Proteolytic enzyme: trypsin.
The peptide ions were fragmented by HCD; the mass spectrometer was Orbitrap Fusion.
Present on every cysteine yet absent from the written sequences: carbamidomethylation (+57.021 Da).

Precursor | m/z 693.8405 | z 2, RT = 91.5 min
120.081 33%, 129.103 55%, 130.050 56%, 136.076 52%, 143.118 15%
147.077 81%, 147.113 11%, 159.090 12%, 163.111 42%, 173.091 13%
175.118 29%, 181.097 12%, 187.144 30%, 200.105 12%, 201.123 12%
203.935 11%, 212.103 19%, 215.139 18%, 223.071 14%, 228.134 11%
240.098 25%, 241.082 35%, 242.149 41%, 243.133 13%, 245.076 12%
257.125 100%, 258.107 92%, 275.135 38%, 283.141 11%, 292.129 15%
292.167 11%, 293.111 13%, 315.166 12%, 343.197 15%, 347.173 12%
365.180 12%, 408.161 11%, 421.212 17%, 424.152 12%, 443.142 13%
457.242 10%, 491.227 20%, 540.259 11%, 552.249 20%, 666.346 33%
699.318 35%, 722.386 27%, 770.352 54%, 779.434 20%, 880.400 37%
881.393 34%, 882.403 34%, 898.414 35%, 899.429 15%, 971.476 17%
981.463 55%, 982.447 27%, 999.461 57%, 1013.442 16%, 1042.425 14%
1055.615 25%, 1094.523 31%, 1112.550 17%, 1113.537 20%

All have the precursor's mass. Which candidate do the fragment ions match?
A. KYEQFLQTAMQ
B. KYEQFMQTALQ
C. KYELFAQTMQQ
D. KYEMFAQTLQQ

D fits best. b and y ions matched to peaks: 3 for A, 3 for B, 5 for C and 10 for D.

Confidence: confident
Peak annotations: imm(F) (120.08); y1-NH3 (130.05); imm(Y) (136.08); y1 (147.08); int. TL-CO (187.14); int. AQ (200.11); int. TL (215.14); int. LQ (242.15); y2-H2O (257.13); y2-NH3 (258.11); y2 (275.14); b2 (292.17); int. YE (293.11); int. QTL (343.20); int. FAQ (347.17); int. EMF (408.16); b3 (421.21); int. YEM (424.15); b8-H2O^2 (491.23); b4 (552.25); b5 (699.32); b6 (770.35); b7-H2O (880.40); b7-NH3 (881.39); b7-NH3 isotope (882.40); b7 (898.41); b8 (999.46); b9 (1112.55)